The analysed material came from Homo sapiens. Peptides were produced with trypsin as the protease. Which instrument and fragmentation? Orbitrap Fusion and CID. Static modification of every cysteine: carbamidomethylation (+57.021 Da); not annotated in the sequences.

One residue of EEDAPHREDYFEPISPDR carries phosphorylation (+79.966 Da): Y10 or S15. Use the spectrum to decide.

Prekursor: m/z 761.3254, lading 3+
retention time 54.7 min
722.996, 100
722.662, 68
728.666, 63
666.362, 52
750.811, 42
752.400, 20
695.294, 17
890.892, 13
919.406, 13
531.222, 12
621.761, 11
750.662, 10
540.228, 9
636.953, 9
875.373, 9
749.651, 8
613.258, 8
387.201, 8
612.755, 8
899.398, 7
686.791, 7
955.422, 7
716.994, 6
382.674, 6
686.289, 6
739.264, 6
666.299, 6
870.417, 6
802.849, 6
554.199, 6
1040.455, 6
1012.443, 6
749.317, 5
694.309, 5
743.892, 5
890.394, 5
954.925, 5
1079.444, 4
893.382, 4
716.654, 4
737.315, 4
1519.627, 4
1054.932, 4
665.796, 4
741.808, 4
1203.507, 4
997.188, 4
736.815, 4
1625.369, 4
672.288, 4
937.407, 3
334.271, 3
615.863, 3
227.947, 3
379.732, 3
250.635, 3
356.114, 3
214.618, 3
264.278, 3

Assigned site S15: EEDAPHREDYFEPIS[Phospho]PDR. The fragment evidence, y6²⁺ at 382.674, b10²⁺ at 621.761 and b11²⁺ at 695.294, agrees with S15 but not with Y10.

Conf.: confident, 99%
Peaks accounted for:
387.201: y3
554.199: y4
382.674: y6²⁺
893.382: y7
1040.455: y8
1203.507: y9
919.406: y14²⁺
954.925: y15²⁺
636.953: y15³⁺
1012.443: y16²⁺
1079.444: b9
540.228: b9²⁺
621.761: b10²⁺
695.294: b11²⁺
666.362: y6-H3PO4
875.373: y7-H2O
870.417: y14-H3PO4²⁺
356.114: b3-H2O
531.222: b9-H2O²⁺
612.755: b10-H2O²⁺
686.289: b11-H2O²⁺
750.811: b12-H2O²⁺
899.398: b15-H3PO4²⁺
728.666: parent-H3PO4³⁺
613.258: b10-H2O²⁺ iso1
686.791: b11-H2O²⁺ iso1
955.422: y15²⁺ iso1